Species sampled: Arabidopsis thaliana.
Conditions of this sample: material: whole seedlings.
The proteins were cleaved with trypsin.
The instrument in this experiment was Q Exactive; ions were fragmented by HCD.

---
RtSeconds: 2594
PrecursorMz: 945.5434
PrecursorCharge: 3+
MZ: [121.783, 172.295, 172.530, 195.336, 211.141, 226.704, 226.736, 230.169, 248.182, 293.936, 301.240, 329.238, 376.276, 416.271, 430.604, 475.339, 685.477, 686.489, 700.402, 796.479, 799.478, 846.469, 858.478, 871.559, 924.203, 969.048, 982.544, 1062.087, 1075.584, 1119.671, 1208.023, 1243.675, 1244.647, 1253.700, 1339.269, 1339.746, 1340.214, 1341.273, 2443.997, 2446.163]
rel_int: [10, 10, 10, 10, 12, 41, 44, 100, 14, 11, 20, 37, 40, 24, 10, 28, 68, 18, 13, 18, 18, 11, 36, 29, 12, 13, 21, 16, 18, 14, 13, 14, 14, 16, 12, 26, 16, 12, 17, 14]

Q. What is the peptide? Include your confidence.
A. [TMT6plex]-VSVGQVTEVDK[TMT6plex]DTFWPIVK[TMT6plex] (99%)

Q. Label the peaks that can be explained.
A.
  211.141 int PI
  230.169 tag ion
  301.240 a1
  329.238 b1
  376.276 y1
  416.271 b2
  475.339 y2
  685.477 y4
  686.489 y4 isotope
  700.402 b5
  796.479 y9²⁺
  799.478 b6
  858.478 b12²⁺
  871.559 y5
  982.544 b14²⁺
  1075.584 b15²⁺
  1119.671 y7
  1243.675 b10
  1253.700 y18²⁺

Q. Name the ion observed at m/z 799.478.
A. The ion at m/z 799.478 is b6, corresponding to the first 6 residues (VSVGQV), charge 1+.